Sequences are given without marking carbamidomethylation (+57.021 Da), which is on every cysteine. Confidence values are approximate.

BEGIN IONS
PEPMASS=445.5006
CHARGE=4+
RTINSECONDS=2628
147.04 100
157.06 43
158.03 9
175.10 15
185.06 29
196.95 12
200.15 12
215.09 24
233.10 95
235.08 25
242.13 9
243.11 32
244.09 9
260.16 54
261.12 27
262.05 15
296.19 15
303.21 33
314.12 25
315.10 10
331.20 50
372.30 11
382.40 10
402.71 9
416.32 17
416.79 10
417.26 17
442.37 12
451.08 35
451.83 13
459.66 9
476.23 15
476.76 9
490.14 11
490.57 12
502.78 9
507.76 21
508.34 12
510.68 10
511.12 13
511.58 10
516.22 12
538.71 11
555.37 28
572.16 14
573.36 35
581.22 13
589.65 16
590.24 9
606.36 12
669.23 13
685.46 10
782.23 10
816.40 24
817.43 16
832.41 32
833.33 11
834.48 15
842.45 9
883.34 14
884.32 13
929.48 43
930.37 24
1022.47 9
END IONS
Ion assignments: 147.04 y1 +K | 260.16 y2 +I | 331.20 y3 +A | 573.36 y5 +EL | 816.40 y14(2+) | 832.41 b7 | 490.57 b8(2+) +F | 242.13 y2-H2O | 555.37 y5-H2O | 233.10 a2 | 243.11 b2-H2O or y2-NH3 | 416.79 b7(2+) or y11(3+) | 833.33 b7 13C
Top candidate: FIDRGKDFNLELAIK - 0.99
Calculated mass: 1777.9727 Da
Precursor error: +0.4 ppm
Share of listed intensity explained: 38%
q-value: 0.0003
Taxon: Homo sapiens

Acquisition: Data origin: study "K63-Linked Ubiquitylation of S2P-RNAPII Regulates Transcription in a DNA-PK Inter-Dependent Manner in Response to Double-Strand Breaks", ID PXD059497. Organism of origin: Homo sapiens. Experimental condition: strain: U2OS; material: cell lysate immunoprecipitate; treatment: neocarzinostatin; time: 2 h; antibody: S2P-RNAPII; extract: immunoprecipitation, on-bead digestion. The protease here was trypsin. MS2 spectra: HCD, acquired on Orbitrap Fusion Lumos. MS2 resolution: low (0.5 m/z tolerance).